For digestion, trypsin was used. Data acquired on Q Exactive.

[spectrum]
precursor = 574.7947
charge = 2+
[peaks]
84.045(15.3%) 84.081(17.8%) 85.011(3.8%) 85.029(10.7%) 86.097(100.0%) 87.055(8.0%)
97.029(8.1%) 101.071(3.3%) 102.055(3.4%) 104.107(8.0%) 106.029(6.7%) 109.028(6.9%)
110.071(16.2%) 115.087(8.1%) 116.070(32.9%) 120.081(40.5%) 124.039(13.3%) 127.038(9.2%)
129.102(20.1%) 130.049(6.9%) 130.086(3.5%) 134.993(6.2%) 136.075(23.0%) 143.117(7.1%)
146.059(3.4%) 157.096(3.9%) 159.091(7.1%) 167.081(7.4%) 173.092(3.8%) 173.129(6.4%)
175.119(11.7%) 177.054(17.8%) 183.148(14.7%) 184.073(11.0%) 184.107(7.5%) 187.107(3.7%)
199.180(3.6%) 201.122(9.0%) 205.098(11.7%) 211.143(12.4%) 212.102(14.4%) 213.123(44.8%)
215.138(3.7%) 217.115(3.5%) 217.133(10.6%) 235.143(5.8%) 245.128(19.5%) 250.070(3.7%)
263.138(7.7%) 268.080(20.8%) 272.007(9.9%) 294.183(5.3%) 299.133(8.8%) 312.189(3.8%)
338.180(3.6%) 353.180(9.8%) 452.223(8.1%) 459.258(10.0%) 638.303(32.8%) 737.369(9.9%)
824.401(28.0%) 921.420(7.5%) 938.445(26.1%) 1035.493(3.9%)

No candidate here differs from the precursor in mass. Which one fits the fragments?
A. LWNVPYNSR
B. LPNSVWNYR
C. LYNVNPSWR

Answer: B

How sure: very high, 99%
Assigned peaks: 86.097 is imm L/I; 638.303 is y4; 824.401 is y6; 938.445 is y7; 136.075 is imm Y; 183.148 is a2; 211.143 is b2; 175.119 is y1; 737.369 is y5; 299.133 is int PNS; 452.223 is y3; 87.055 is imm N; 921.420 is y7-NH3; 159.091 is imm W; 1035.493 is y8; 338.180 is y2